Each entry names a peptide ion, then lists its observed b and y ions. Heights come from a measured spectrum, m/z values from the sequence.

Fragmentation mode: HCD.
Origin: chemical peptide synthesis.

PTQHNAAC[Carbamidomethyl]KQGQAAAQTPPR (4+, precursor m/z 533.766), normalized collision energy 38
pico 175.119 intens. 34.1 [y1]
pico 185.116 intens. 16.8 [y3++]
pico 199.108 intens. 10.6 [b2]
pico 232.616 intens. 3.5 [b4++]
pico 235.640 intens. 1.5 [y4++]
pico 272.172 intens. 28.2 [y2]
pico 289.638 intens. 28.1 [b5++]
pico 325.156 intens. 27.8 [b6++]
pico 327.166 intens. 7.3 [b3]
pico 360.675 intens. 6.9 [b7++]
pico 369.224 intens. 100.0 [y3]
pico 379.514 intens. 1.0 [b10+++]
pico 398.521 intens. 1.8 [b11+++]
pico 440.690 intens. 4.6 [b8++]
pico 441.207 intens. 3.3 [b12+++]
pico 464.225 intens. 15.9 [b4]
pico 464.886 intens. 3.4 [b13+++]
pico 470.272 intens. 73.0 [y4]
pico 504.738 intens. 3.2 [b9++]
pico 568.767 intens. 5.8 [b10++]
pico 578.268 intens. 11.9 [b5]
pico 597.278 intens. 4.9 [b11++]
pico 598.331 intens. 45.7 [y5]
pico 649.305 intens. 16.7 [b6]
pico 653.315 intens. 1.5 [b19+++]
pico 661.307 intens. 7.0 [b12++]
pico 669.368 intens. 50.0 [y6]
pico 696.826 intens. 8.8 [b13++]
pico 720.342 intens. 22.1 [b7]
pico 732.344 intens. 6.3 [b14++]
pico 740.405 intens. 14.9 [y7]
pico 811.442 intens. 8.2 [y8]
pico 880.373 intens. 15.8 [b8]
pico 996.522 intens. 5.4 [y10]
pico 1008.468 intens. 3.5 [b9]
pico 1124.581 intens. 3.5 [y11]

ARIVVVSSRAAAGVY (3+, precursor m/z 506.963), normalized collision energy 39
pico 182.081 intens. 100.0 [y1]
pico 228.146 intens. 8.4 [b2]
pico 270.187 intens. 0.6 [b5++]
pico 281.150 intens. 1.7 [y2]
pico 409.208 intens. 0.6 [y4]
pico 440.298 intens. 4.0 [b4]
pico 484.804 intens. 9.8 [b9++]
pico 520.322 intens. 3.1 [b10++]
pico 539.366 intens. 7.5 [b5]
pico 555.841 intens. 5.8 [b11++]
pico 591.359 intens. 8.3 [b12++]
pico 619.870 intens. 97.9 [b13++]
pico 638.435 intens. 6.1 [b6]
pico 669.404 intens. 7.6 [b14++]
pico 725.467 intens. 2.0 [b7]
pico 812.499 intens. 1.3 [b8]
pico 881.448 intens. 2.2 [y9]
pico 1238.733 intens. 2.7 [b13]

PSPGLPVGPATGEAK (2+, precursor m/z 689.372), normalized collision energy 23
pico 147.113 intens. 0.5 [y1]
pico 185.092 intens. 5.9 [b2]
pico 218.150 intens. 3.7 [y2]
pico 339.166 intens. 4.3 [b4]
pico 404.214 intens. 1.3 [y4]
pico 452.250 intens. 28.7 [b5]
pico 463.751 intens. 7.2 [y10++]
pico 505.262 intens. 0.7 [y5]
pico 520.293 intens. 1.6 [y11++]
pico 549.303 intens. 0.5 [b6]
pico 576.299 intens. 0.4 [y6]
pico 597.330 intens. 100.0 [y13++]
pico 640.846 intens. 7.6 [y14++]
pico 648.372 intens. 2.7 [b7]
pico 673.352 intens. 3.8 [y7]
pico 705.393 intens. 1.2 [b8]
pico 730.373 intens. 8.4 [y8]
pico 829.441 intens. 2.0 [y9]
pico 926.494 intens. 72.9 [y10]
pico 1039.578 intens. 2.0 [y11]
pico 1096.600 intens. 2.4 [y12]
pico 1160.595 intens. 1.1 [b13]
pico 1193.652 intens. 7.2 [y13]
pico 1231.632 intens. 0.5 [b14]

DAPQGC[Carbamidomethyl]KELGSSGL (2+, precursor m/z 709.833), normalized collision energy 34
pico 132.102 intens. 65.9 [y1]
pico 187.071 intens. 21.2 [b2]
pico 189.123 intens. 86.4 [y2]
pico 276.155 intens. 55.2 [y3]
pico 284.124 intens. 7.4 [b3]
pico 363.187 intens. 10.3 [y4]
pico 412.183 intens. 7.4 [b4]
pico 420.209 intens. 14.7 [y5]
pico 469.204 intens. 5.9 [b5]
pico 500.232 intens. 9.1 [b9++]
pico 528.743 intens. 8.5 [b10++]
pico 533.293 intens. 13.1 [y6]
pico 572.259 intens. 4.1 [b11++]
pico 616.801 intens. 100.0 [y12++]
pico 629.235 intens. 5.8 [b6]
pico 662.336 intens. 6.4 [y7]
pico 757.330 intens. 8.2 [b7]
pico 790.430 intens. 15.3 [y8]
pico 886.372 intens. 21.5 [b8]
pico 950.461 intens. 10.0 [y9]
pico 999.456 intens. 12.1 [b9]
pico 1007.483 intens. 69.3 [y10]
pico 1056.478 intens. 9.9 [b10]
pico 1135.541 intens. 10.2 [y11]
pico 1232.594 intens. 10.9 [y12]

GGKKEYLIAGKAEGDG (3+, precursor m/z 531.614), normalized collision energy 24
pico 115.050 intens. 1.7 [b2]
pico 186.124 intens. 1.4 [b4++]
pico 191.066 intens. 4.0 [y2]
pico 243.145 intens. 0.8 [b3]
pico 248.088 intens. 2.0 [y3]
pico 317.146 intens. 0.4 [y7++]
pico 332.177 intens. 2.4 [b6++]
pico 352.664 intens. 9.4 [y8++]
pico 371.240 intens. 1.4 [b4]
pico 377.130 intens. 0.8 [y4]
pico 388.719 intens. 46.6 [b7++]
pico 409.206 intens. 15.3 [y9++]
pico 445.261 intens. 81.8 [b8++]
pico 448.167 intens. 2.0 [y5]
pico 465.748 intens. 1.0 [y10++]
pico 480.779 intens. 26.9 [b9++]
pico 500.283 intens. 3.6 [b5]
pico 509.290 intens. 1.2 [b10++]
pico 573.338 intens. 1.5 [b11++]
pico 576.262 intens. 3.1 [y6]
pico 608.856 intens. 1.9 [b12++]
pico 633.284 intens. 48.9 [y7]
pico 663.346 intens. 7.0 [b6]
pico 673.377 intens. 6.5 [b13++]
pico 675.849 intens. 2.0 [y13++]
pico 701.888 intens. 5.9 [b14++]
pico 704.321 intens. 100.0 [y8]
pico 739.896 intens. 0.5 [y14++]
pico 759.402 intens. 10.6 [b15++]
pico 776.430 intens. 30.8 [b7]
pico 817.405 intens. 22.0 [y9]
pico 889.514 intens. 6.1 [b8]
pico 930.489 intens. 0.7 [y10]

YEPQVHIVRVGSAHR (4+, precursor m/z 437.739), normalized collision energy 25
pico 175.119 intens. 2.0 [y1]
pico 293.113 intens. 10.4 [b2]
pico 377.888 intens. 0.4 [y10+++]
pico 410.911 intens. 0.8 [y11+++]
pico 434.222 intens. 0.9 [b7++]
pico 441.257 intens. 1.5 [y8++]
pico 453.597 intens. 1.1 [y12+++]
pico 470.247 intens. 0.5 [y4]
pico 485.948 intens. 100.0 [y13+++]
pico 497.799 intens. 2.5 [y9++]
pico 525.279 intens. 1.2 [b14+++]
pico 527.268 intens. 0.4 [y5]
pico 528.962 intens. 1.0 [y14+++]
pico 561.806 intens. 0.3 [b9++]
pico 566.328 intens. 6.5 [y10++]
pico 615.863 intens. 9.0 [y11++]
pico 679.892 intens. 3.0 [y12++]

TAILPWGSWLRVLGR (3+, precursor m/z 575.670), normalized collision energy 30
pico 173.092 intens. 13.8 [b2]
pico 175.119 intens. 1.0 [y1]
pico 286.176 intens. 20.6 [b3]
pico 399.260 intens. 2.0 [b4]
pico 444.293 intens. 0.3 [y4]
pico 493.798 intens. 0.4 [y8++]
pico 522.309 intens. 3.6 [y9++]
pico 615.349 intens. 6.2 [y10++]
pico 663.875 intens. 100.0 [y11++]
pico 720.417 intens. 26.9 [y12++]
pico 776.959 intens. 23.0 [y13++]
pico 812.478 intens. 1.9 [y14++]